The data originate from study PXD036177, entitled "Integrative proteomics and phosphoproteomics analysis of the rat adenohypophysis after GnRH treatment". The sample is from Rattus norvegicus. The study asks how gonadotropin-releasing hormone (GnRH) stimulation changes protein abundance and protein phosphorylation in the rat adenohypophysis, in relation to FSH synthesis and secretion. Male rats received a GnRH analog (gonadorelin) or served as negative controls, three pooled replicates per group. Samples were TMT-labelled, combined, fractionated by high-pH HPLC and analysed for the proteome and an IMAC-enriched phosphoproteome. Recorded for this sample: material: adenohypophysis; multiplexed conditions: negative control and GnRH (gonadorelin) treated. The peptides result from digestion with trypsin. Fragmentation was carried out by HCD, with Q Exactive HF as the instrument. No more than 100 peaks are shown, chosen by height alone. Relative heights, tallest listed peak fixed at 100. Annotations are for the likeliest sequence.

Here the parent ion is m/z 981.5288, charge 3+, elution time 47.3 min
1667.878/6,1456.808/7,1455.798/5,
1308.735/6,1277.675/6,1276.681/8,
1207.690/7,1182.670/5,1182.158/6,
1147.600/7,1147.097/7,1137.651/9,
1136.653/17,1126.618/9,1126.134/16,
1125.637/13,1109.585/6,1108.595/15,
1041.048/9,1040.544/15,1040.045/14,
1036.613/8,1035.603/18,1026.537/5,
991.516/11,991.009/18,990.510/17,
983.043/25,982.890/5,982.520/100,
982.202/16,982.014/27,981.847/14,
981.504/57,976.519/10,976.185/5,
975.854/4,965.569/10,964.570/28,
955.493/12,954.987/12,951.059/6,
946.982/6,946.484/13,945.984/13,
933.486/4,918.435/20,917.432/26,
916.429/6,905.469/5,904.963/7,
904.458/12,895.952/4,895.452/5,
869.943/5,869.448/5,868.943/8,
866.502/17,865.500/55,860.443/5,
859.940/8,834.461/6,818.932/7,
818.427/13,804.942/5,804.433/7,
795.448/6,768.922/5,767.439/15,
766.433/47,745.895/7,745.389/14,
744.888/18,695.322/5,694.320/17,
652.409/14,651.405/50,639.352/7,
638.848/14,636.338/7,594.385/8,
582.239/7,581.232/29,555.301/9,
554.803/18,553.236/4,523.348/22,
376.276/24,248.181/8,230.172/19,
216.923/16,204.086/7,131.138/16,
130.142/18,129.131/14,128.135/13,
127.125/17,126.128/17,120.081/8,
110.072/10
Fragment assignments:
376.276  y_1+
523.348  y_2+
594.385  y_3+
651.405  y_4+
766.433  y_5+
865.500  y_6+
964.570  y_7+
1035.603  y_8+
1136.653  y_9+
1207.690  y_10+
1308.735  y_11+
1455.798  y_12+
1667.878  y_14+
834.461  y_14++
1125.637  y_18++
1182.158  y_19++
859.940  b_15-NH3++
895.452  b_16-NH3++
945.984  b_17-NH3++
975.854  precursor-NH3+++
110.072  imm(H)
120.081  imm(F)
230.172  cleaved tag
126.128  reporter
127.125  reporter
128.135  reporter
129.131  reporter
130.142  reporter
131.138  reporter
652.409  y_4+ iso1
767.439  y_5+ iso1
860.443  b_15-NH3++ iso1
866.502  y_6+ iso1
895.952  b_16-NH3++ iso1
946.484  b_17-NH3++ iso1
946.982  b_17-NH3++ iso2
965.569  y_7+ iso1
976.185  precursor-NH3+++ iso1
976.519  precursor-NH3+++ iso2
1036.613  y_8+ iso1
1126.134  y_18++ iso1
1137.651  y_9+ iso1
1182.670  y_19++ iso1
1456.808  y_12+ iso1
Likeliest peptide: (ac)-ASGNAHIGK(tmt)PAPDFTATAVVDGAFK(tmt)
Confidence: almost certain, 99%
Chemical formula: C127[13C]8H210N32[15N]2O39 | Calculated mass: 2941.5704 Da | Error: -2.0 ppm | Residues the ladder does not order: A1-H6, G8-A11, P12-D13